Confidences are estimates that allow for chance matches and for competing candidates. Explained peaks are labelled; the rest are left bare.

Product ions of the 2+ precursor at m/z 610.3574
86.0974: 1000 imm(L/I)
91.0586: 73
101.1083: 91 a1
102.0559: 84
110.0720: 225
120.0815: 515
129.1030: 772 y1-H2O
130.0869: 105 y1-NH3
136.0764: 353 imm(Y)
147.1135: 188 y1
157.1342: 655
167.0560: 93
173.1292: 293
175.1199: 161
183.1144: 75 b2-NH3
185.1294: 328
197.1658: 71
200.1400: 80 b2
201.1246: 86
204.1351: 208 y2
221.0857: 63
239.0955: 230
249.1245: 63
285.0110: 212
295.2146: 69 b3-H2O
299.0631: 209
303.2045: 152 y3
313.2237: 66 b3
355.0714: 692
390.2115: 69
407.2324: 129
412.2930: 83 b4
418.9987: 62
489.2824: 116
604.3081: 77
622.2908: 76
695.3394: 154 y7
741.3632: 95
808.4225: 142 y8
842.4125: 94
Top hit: KALVIGYGDVGK - 0.99
Modified residues: none | Molecular formula: C56H94N14O16 | Explained intensity: 43% | Protein: Adenosylhomocysteinase (ahcY, Q1PUP9) | Position in protein: 227-238 | Taxon: Kuenenia stuttgartiensis | Observed mass: 1218.700 Da

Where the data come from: The study's record names Candidatus Kuenenia stuttgartensis and Candidatus Brocadia sapporoensis. Sample conditions: material: enrichment culture biomass. Cleaved with trypsin. Instrument: Q Exactive (fragmentation by HCD).